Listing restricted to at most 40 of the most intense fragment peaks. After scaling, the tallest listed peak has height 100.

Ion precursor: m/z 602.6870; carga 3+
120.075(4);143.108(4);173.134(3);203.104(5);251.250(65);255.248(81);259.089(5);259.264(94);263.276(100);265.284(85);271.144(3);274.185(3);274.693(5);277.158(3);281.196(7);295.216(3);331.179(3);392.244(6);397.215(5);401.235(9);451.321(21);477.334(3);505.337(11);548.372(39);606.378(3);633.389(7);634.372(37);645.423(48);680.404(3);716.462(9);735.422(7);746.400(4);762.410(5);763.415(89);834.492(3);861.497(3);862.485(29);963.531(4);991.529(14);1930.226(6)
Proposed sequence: (tmtpro)-SIEEVEVAPPK(tmtpro) - 0.99
Formula: C69[13C]14H138N14[15N]4O25
Theoretical neutral mass: 1805.0432 Da
Matched intensity: 39%
Cleavages seen: 10 of 10
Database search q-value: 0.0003
Specificity: one end was not made by the enzyme
Order not shown by the fragments: none
Identified fragments: [(763.415, "b(4)+"), (645.423, "y(3)+"), (548.372, "y(2)+"), (634.372, "b(3)+"), (862.485, "b(5)+"), (451.321, "y(1)+"), (991.529, "b(6)+"), (505.337, "b(2)+"), (716.462, "y(4)+"), (735.422, "a(4)+"), (392.244, "b(1)+"), (274.693, "y(2)++"), (963.531, "a(6)+"), (834.492, "a(5)+"), (477.334, "a(2)+"), (606.378, "a(3)+")]

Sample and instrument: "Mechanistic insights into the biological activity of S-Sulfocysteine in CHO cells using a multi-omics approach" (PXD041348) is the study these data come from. Derived from Cricetulus griseus. Digestion: trypsin. The instrument in this experiment was timsTOF Pro.